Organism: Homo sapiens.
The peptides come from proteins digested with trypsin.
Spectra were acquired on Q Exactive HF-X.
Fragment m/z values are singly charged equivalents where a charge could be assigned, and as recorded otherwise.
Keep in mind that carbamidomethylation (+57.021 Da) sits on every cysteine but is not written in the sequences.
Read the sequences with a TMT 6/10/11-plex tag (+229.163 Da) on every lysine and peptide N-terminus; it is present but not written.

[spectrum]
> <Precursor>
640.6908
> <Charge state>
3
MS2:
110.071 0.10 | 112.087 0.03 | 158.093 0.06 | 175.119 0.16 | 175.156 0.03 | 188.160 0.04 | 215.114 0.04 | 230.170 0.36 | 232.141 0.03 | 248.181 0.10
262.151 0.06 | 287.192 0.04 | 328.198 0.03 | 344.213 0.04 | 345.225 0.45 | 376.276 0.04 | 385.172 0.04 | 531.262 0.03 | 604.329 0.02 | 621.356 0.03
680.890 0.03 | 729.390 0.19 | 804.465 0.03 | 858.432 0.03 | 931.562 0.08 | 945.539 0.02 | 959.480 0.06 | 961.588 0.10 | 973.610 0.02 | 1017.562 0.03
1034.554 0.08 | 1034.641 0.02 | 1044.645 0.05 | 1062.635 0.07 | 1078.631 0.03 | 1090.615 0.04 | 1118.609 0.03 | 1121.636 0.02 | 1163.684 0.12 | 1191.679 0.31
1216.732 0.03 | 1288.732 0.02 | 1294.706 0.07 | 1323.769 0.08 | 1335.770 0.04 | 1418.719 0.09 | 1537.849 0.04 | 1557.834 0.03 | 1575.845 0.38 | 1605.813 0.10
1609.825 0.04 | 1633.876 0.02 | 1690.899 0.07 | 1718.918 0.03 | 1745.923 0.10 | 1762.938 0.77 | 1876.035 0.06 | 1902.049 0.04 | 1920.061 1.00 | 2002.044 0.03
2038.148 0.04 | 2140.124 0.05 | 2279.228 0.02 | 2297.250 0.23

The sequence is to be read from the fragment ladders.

At charge 3+, a precursor m/z of 640.6908 gives a neutral mass of 1919.051 Da.

In the y series, reading runs from the C-terminus and begins at water plus a proton (19.018):
y1 175.119: +156.101 = R
y2 232.141: +57.022 = G
y3 345.225: +113.084 = L/I
y? 729.390: +384.165 = a gap (residues unknown)
y? 858.432: +129.042 = E
y? 959.480: +101.048 = T
y? 1633.876: +674.396 = a gap (residues unknown)
Whole peptide (MH+) minus the last y ion: 286.18 = G with the terminal +229.16

Starting from a proton (1.007), the b series reads from the N-terminus:
b1 287.192: +286.185 = G with the terminal +229.16
b2 344.213: +57.021 = G
b4 604.329: +260.116 = a gap that fits L/I + M(+15.99), or P + Y (order open)
b5 961.588: +357.259 = K(+229.16)
b6 1062.635: +101.047 = T
b7 1191.679: +129.044 = E
b8 1288.732: +97.053 = P
b? 1575.845: +287.113 = a gap that fits T + W (order open)
What is left from the last b ion to MH+ less water: 326.20 = a gap (residues unknown)

These singly charged ions give only part of the sequence: GG[gap 260.116]KTEP[gap 287.113]LGR. Each L may be isoleucine.

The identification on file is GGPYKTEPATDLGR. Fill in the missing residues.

260.116: PY, 260.116 by calculation
287.113: ATD, 287.112 by calculation
Calculated mass 1919.052 Da; observed 1919.051 Da.

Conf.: 0.99
Annotated peaks: 112.087 Imm-R-NH3, 158.093 y_1-NH3, 175.119 y_1, 215.114 y_2-NH3, 230.170 cleaved tag, 232.141 y_2, 287.192 b_1, 328.198 y_3-NH3, 344.213 b_2, 345.225 y_3, 385.172 internal PATD, 604.329 b_4, 729.390 y_7, 858.432 y_8, 959.480 y_9, 961.588 b_5, 1034.641 a_6, 1062.635 b_6, 1163.684 a_7, 1191.679 b_7, 1288.732 b_8, 1557.834 b_11-H2O, 1575.845 b_11, 1633.876 y_13, 1920.061 precursor